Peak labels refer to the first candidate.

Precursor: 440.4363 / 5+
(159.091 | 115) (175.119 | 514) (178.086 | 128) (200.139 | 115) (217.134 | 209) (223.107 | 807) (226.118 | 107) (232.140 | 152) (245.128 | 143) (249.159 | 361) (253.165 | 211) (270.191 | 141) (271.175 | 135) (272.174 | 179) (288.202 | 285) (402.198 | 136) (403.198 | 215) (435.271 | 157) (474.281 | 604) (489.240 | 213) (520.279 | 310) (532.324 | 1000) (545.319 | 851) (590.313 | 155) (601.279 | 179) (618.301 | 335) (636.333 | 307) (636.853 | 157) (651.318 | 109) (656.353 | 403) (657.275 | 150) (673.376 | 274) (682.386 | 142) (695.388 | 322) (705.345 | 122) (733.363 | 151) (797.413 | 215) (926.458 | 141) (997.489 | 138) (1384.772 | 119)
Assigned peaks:
m/z 590.313: y5
m/z 705.345: y6
m/z 1384.772: y12
m/z 636.333: y16+++
m/z 520.279: b4
m/z 651.318: b5
m/z 618.301: b15+++
m/z 403.198: b3-H2O
Sequence: KYEVMYIIRPSIDDEAKK 90%
Chemical formula: C99H160N24O30S
Mass error: -0.1 ppm
Matched intensity: 16%
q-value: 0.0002
Observed mass: 2197.145 Da

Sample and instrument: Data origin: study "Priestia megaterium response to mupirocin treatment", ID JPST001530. Biological source: Priestia megaterium NBRC 15308 = ATCC 14581. The proteins had been digested by trypsin. Acquired on Q Exactive.